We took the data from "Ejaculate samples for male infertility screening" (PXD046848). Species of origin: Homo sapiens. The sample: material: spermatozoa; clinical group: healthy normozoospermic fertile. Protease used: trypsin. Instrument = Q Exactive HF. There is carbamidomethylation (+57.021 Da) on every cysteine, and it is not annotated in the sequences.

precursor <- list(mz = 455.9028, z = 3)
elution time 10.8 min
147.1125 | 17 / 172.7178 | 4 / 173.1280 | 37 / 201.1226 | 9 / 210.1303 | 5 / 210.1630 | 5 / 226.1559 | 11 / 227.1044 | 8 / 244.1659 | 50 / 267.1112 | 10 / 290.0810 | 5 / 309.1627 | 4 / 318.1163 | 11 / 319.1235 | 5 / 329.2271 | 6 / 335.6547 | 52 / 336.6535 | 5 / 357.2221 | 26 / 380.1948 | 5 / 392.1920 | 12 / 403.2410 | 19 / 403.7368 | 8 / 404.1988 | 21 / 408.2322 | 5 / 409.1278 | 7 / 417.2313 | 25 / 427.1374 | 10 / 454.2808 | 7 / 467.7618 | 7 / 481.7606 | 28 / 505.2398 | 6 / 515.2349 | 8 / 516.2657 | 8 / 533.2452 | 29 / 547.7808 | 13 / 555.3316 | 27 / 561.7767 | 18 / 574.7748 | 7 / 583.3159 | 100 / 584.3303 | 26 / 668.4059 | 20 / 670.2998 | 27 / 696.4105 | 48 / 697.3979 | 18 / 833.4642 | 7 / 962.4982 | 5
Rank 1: QM(+15.99)KEM(+15.99)ELLRR 0.60
Precursor neutral mass: 1364.687 Da
Fragment annotation:
404.20  b(3)
408.23  y(6)-H2O 2+
417.23  y(6) 2+
481.76  y(7) 2+
515.23  b(4)-H2O
533.25  b(4)
833.46  y(6)
962.50  y(7)